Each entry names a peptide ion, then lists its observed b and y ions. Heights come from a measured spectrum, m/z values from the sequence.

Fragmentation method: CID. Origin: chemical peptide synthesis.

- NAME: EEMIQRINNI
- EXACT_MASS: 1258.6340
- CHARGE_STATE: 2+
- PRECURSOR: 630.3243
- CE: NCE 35
Product m/z,Intensity,Annotation
246.145,1970,y2
259.092,1271,b2
315.190,563,y5^2
360.188,2981,y3
379.219,303,y6^2
390.133,1858,b3
394.192,148,b6^2
435.761,555,y7^2
450.734,420,b7^2
473.272,1542,y4
501.282,2433,y8^2
503.217,1964,b4
507.755,1054,b8^2
564.777,6240,b9^2
565.803,3164,y9^2
629.373,32,y5
631.276,9,b5
757.432,8755,y6
787.377,3477,b6
870.516,3447,y7
900.461,10000,b7
1001.556,2350,y8
1014.504,3013,b8
1128.547,382,b9
1130.599,485,y9

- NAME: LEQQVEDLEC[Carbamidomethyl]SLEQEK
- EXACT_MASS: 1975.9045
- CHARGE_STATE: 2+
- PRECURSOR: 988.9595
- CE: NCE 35
Product m/z,Intensity,Annotation
276.155,15,y2
371.193,576,b3
404.214,1111,y3
499.251,928,b4
533.257,2627,y4
568.269,153,y9^2
598.320,2712,b5
646.341,1425,y5
727.362,2130,b6
733.373,3164,y6
803.867,103,y13^2
842.389,1954,b7
867.896,5410,y14^2
893.403,8364,y7
932.417,291,y15^2
955.473,3369,b8
1022.446,7515,y8
1084.516,4131,b9
1135.530,2932,y9
1244.546,1475,b10
1250.557,6616,y10
1331.578,875,b11
1379.599,10000,y11
1444.662,1711,b12
1478.668,2891,y12
1573.705,1885,b13
1606.726,1199,y13
1701.764,1050,b14
1734.785,104,y14
1830.806,1105,b15

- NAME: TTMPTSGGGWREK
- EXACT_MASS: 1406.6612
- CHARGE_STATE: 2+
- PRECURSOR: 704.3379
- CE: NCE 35
Product m/z,Intensity,Annotation
203.103,71,b2
276.155,95,y2
334.143,56,b3
395.204,65,y7^2
431.196,90,b4
432.257,303,y3
438.720,303,y8^2
489.244,334,y9^2
532.244,98,b5
537.770,10000,y10^2
603.290,5947,y11^2
618.336,369,y4
619.276,262,b6
631.285,165,b12^2
653.814,659,y12^2
675.357,427,y5
676.297,538,b7
732.379,505,y6
733.319,117,b8
789.400,1586,y7
790.340,421,b9
876.432,1109,y8
976.419,105,b10
977.480,767,y9
1074.533,5044,y10
1132.520,369,b11
1205.573,492,y11
1261.563,373,b12

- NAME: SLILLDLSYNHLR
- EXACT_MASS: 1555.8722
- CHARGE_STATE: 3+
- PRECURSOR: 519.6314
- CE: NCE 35
Product m/z,Intensity,Annotation
175.119,50,y1
201.123,1644,b2
213.135,15,y3^2
270.156,76,y4^2
288.203,27,y2
314.207,1102,b3
351.688,176,y5^2
395.204,195,y6^2
425.262,38,y3
427.292,606,b4
451.746,419,y7^2
509.259,783,y8^2
539.305,46,y4
540.376,228,b5
565.801,2024,y9^2
622.343,4470,y10^2
635.346,16,b11^2
655.403,87,b6
678.885,10000,y11^2
702.368,26,y5
735.427,67,y12^2
768.487,59,b7
789.400,30,y6
855.519,55,b8
902.484,19,y7
1017.511,15,y8
1018.582,2,b9
1130.595,1,y9
1132.625,1,b10
1243.679,1,y10

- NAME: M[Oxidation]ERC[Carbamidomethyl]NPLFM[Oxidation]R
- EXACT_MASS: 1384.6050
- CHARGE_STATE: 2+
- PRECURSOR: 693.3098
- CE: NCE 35
Product m/z,Intensity,Annotation
277.085,984,b2
322.154,599,y2
340.183,94,y5^2
397.205,760,y6^2
433.186,1755,b3
459.202,1660,b7^2
469.223,1951,y3
477.220,789,y7^2
555.271,10000,y8^2
582.307,2222,y4
593.217,1320,b4
619.792,4326,y9^2
679.360,7070,y5
707.260,2803,b5
793.403,1890,y6
804.313,790,b6
917.397,4202,b7
953.433,2483,y7
1064.465,2324,b8
1109.534,501,y8
1211.501,2598,b9
1238.577,660,y9

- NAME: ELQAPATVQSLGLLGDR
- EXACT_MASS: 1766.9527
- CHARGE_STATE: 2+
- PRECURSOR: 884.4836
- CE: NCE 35
Product m/z,Intensity,Annotation
290.146,33,y2
347.167,659,y3
371.193,471,b3
442.230,826,b4
460.251,922,y4
479.769,19,y9^2
529.304,34,y10^2
539.282,91,b5
573.336,556,y5
579.828,39,y11^2
610.320,190,b6
615.346,65,y12^2
630.357,2549,y6
663.872,2742,y13^2
699.391,1798,y14^2
711.367,377,b7
743.441,763,y7
763.420,1263,y15^2
810.436,1174,b8
819.962,172,y16^2
830.473,1802,y8
938.494,676,b9
958.532,3086,y9
1025.526,462,b10
1057.600,1289,y10
1138.610,1041,b11
1158.648,1459,y11
1195.632,369,b12
1229.685,379,y12
1308.716,991,b13
1326.738,10000,y13
1397.775,1595,y14
1421.800,844,b14
1478.821,59,b15
1525.833,93,y15
1593.848,150,b16